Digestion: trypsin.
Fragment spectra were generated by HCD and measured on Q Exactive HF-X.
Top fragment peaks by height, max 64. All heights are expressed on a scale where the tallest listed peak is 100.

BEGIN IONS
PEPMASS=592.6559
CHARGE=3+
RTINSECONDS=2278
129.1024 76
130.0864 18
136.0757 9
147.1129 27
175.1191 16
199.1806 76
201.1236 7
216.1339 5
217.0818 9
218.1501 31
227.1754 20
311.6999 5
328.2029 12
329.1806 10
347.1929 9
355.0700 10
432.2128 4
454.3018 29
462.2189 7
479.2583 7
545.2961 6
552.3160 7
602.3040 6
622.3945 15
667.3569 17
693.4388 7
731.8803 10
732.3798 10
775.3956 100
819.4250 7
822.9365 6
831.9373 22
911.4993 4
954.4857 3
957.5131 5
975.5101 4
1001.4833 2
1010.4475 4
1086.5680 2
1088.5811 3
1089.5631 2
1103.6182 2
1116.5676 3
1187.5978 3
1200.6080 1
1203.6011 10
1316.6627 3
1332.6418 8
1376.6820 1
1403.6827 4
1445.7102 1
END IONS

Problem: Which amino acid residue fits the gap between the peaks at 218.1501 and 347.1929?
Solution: For a gap of 129.0428, the match is glutamate (E), with residue mass 129.0426.

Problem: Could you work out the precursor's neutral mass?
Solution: Neutral mass: 1774.946 Da; formula: (m/z − 1.00728) × 3.

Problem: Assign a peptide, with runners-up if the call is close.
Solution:
1) LLSETEKRPFIDEAK, 99%

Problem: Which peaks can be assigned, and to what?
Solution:
y13++: 775.3956
a2+: 199.1806
y1-H2O+: 129.1024
y2+: 218.1501
y1+: 147.1129
y14++: 831.9373
b2+: 227.1754
y1-NH3+: 130.0864
y11++: 667.3569
y3-H2O+: 329.1806
y12++ isotope: 732.3798
y12++: 731.8803
y3+: 347.1929
internal SE: 217.0818
y9++: 552.3160
y2-NH3+: 201.1236
y7+: 819.4250
y4+: 462.2189
y8-H2O++: 479.2583
y14-H2O++: 822.9365
y8-H2O+: 957.5131
y9+: 1103.6182

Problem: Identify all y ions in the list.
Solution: y1, y2, y3, y4, y7, y9, y11, y12, y13 and y14.

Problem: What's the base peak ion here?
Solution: Ion: y13++. m/z: 775.3956. Corresponds to the last 13 residues (SETEKRPFIDEAK), charge 2+.

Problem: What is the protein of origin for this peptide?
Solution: Transcription factor SOX-2 (Sox2, P48432), residues 83 to 97.